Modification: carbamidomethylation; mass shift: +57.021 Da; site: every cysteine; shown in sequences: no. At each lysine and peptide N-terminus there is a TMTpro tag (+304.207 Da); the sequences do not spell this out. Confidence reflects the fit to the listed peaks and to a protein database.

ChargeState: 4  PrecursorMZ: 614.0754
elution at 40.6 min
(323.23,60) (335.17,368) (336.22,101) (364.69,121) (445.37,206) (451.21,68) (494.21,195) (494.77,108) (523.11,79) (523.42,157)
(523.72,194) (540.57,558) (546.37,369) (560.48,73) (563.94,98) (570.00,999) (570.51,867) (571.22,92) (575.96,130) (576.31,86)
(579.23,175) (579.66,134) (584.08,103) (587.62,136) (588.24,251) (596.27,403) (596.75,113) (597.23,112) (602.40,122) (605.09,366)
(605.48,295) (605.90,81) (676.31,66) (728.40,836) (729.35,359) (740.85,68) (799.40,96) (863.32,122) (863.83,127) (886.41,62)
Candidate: KSSGNPTAESSAPTPEER (highly likely)
Mods: only the fixed ones | Formula: C90[13C]14H171N25[15N]4O38 | Calculated monoisotopic mass: 2452.2691 Da | Precursor mass error: +1.4 ppm | Share of listed intensity explained: 21% | Cleavages seen: 6 of 17 | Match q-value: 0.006 | Source protein: serine-type D-Ala-D-Ala carboxypeptidase (KY5_3489c, A0A291QAI1) | Position in protein: 13-30 | Organism: Streptomyces formicae
Identified fragments:
(323.23,60)(unassigned) (335.17,368)(unassigned) (336.22,101)(unassigned) (364.69,121)(y6^2+) (445.37,206)(unassigned) (451.21,68)(unassigned) (494.21,195)(unassigned) (494.77,108)(unassigned) (523.11,79)(unassigned) (523.42,157)(unassigned)
(523.72,194)(unassigned) (540.57,558)(unassigned) (546.37,369)(unassigned) (560.48,73)(unassigned) (563.94,98)(unassigned) (570.00,999)(unassigned) (570.51,867)(unassigned) (571.22,92)(unassigned) (575.96,130)(unassigned) (576.31,86)(unassigned)
(579.23,175)(unassigned) (579.66,134)(unassigned) (584.08,103)(unassigned) (587.62,136)(y11^2+) (588.24,251)(unassigned) (596.27,403)(unassigned) (596.75,113)(unassigned) (597.23,112)(unassigned) (602.40,122)(unassigned) (605.09,366)(unassigned)
(605.48,295)(unassigned) (605.90,81)(unassigned) (676.31,66)(b8^2+) (728.40,836)(y6) (729.35,359)(y6 13C) (740.85,68)(b9^2+) (799.40,96)(y7) (863.32,122)(unassigned) (863.83,127)(b12^2+) (886.41,62)(y8)

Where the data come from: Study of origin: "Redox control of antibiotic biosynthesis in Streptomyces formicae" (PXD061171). Species of origin: Streptomyces formicae. Conditions of this sample: material: whole-cell biomass; medium: SFM agar; time: 5 days growth. Proteins were cut into peptides with trypsin. Instrument = Orbitrap Eclipse; fragmentation = CID. Fragment masses are of low resolution, good to about 0.5 m/z.